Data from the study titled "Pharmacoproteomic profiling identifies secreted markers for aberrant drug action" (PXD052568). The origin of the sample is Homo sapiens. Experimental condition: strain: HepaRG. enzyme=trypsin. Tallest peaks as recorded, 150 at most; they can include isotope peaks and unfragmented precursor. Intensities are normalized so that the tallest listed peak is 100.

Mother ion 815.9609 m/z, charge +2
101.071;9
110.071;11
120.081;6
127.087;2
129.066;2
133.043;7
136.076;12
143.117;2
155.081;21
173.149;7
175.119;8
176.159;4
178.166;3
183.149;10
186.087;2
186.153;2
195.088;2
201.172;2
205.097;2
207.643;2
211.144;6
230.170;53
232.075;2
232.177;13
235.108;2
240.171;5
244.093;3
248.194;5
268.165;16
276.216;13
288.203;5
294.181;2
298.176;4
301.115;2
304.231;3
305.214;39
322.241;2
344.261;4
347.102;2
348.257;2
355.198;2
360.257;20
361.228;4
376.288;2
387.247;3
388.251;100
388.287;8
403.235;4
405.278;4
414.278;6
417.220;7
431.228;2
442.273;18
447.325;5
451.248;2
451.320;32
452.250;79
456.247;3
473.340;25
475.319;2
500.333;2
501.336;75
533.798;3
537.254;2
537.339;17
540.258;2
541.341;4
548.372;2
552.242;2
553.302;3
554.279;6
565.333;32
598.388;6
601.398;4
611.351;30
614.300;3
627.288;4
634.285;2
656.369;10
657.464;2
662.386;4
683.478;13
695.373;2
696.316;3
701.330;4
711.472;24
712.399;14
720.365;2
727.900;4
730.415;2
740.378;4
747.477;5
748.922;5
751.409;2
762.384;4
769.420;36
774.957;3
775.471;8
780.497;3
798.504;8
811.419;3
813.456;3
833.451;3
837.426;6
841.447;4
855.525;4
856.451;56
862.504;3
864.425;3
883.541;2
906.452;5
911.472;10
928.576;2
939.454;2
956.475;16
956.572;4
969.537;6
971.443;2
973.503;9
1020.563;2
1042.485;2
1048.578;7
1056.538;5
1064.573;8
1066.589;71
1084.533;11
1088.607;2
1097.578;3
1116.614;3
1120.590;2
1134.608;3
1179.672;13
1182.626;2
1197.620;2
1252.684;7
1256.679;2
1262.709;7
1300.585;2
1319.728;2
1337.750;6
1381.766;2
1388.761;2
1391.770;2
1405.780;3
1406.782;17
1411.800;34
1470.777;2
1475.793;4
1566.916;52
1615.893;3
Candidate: (tmtpro)-M(ox)LPISGTC(cam)K(tmtpro)
Assignment confidence: firm
Molecular formula: C58[13C]14H125N13[15N]4O20S2 | Monoisotopic mass: 1629.9079 Da | Precursor error: -0.4 ppm | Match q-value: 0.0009 | Protein's organism: Homo sapiens | Measured neutral mass: 1629.907 Da
Assignments:
  452.250 b1
  501.336 b2-CH4SO
  1066.589 y7
  856.451 y5
  305.214 tag ion
  769.420 y4
  565.333 b2
  451.320 y1
  611.351 y2
  711.472 b4-CH4SO
  537.339 a2
  712.399 y3
  1179.672 y8
  775.471 b4
  798.504 b5-CH4SO
  1048.578 y7-H2O
  133.043 imm C(cam)
  598.388 b3-CH4SO
  969.537 y6
  747.477 a4
  855.525 b6-CH4SO
  956.572 b7-CH4SO
  298.176 internal PIS
  662.386 b3
  533.798 y7 2+
  862.504 b5
  456.247 internal PISGT
  751.409 y4-H2O
  695.373 y3-NH3
  355.198 internal PISG
  1020.563 b7